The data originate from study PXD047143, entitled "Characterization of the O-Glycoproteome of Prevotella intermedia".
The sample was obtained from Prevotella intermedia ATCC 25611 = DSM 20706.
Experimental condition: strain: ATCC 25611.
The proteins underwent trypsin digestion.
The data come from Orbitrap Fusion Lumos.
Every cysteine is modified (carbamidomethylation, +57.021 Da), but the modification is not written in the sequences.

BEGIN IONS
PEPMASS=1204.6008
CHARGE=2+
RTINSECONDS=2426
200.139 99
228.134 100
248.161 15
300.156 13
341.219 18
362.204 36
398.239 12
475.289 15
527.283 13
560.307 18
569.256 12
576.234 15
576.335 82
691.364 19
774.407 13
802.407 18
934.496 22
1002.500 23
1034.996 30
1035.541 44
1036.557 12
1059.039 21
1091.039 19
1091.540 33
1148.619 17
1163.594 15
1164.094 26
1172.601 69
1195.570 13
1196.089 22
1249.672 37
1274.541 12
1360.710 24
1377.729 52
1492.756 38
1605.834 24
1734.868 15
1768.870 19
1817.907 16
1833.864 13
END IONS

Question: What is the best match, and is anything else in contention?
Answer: NIIGEM[Oxidation]ELDQTLTSRDTINTK 99%

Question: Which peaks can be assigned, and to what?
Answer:
200.14 → a_2+
228.13 → b_2+
248.16 → y_2+
300.16 → internal-IGE
341.22 → b_3+
362.20 → y_3+
398.24 → b_4+
475.29 → y_4+
527.28 → b_5+
576.34 → y_5+
691.36 → y_6+
934.50 → y_8+
1035.54 → y_9+
1059.04 → y_19-CH4SO++
1091.04 → y_19++
1091.54 → y_19++ isotope
1148.62 → y_10+
1172.60 → p-CH4SO++
1196.09 → p-NH3++
1249.67 → y_11+
1360.71 → y_12-NH3+
1377.73 → y_12+
1492.76 → y_13+
1605.83 → y_14+
1734.87 → y_15+
1768.87 → b_16-CH4SO+

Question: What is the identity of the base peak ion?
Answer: The m/z 228.134 peak is b_2+, meaning the first 2 residues (NI), charge 1+.

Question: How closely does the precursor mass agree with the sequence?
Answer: Since the calculated m/z is 1204.6023, the error works out to -1.3 ppm.

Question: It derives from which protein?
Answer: Protein QmcA (CTM62_08625, A0A2D3L865), residues 134 to 154 (not unique: other genes encoding it, 4).